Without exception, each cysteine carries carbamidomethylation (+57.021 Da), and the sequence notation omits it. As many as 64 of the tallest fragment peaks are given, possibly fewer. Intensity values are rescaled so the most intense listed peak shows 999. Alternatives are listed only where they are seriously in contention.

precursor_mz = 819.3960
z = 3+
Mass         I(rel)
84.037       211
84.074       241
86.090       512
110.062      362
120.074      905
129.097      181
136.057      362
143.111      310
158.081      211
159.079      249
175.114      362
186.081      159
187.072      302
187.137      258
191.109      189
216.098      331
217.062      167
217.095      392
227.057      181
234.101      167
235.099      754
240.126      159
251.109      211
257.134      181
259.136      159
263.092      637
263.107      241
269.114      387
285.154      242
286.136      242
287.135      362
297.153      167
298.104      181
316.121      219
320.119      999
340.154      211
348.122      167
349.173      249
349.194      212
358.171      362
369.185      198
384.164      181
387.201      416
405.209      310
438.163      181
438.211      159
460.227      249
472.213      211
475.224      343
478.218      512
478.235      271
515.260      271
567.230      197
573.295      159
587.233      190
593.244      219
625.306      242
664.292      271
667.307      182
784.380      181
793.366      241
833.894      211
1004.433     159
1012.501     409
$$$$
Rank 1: FDGIATNAVFAWVDERADESSR
Certainty: high, 90%
Not ruled out: n/a
PTMs: none
Elemental formula: C107H158N30O37
Calculated mass: 2455.1404 Da
Error: +10.5 ppm
Stretches of unproven order: F1-D2, I4-A8, V9-D14, E15-R16, E19-R22
Peaks accounted for:
- 320.119: b3
- 478.218: y4
- 475.224: y8^2
- 664.292: y6
- 263.107: b2
- 593.244: y5
- 833.894: y14^2

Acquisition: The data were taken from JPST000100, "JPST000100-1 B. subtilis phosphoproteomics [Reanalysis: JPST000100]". Organism(s): Bacillus subtilis. The sample: extract: phosphopeptide enrichment. Digestion protease: trypsin. Instrument: TripleTOF 5600.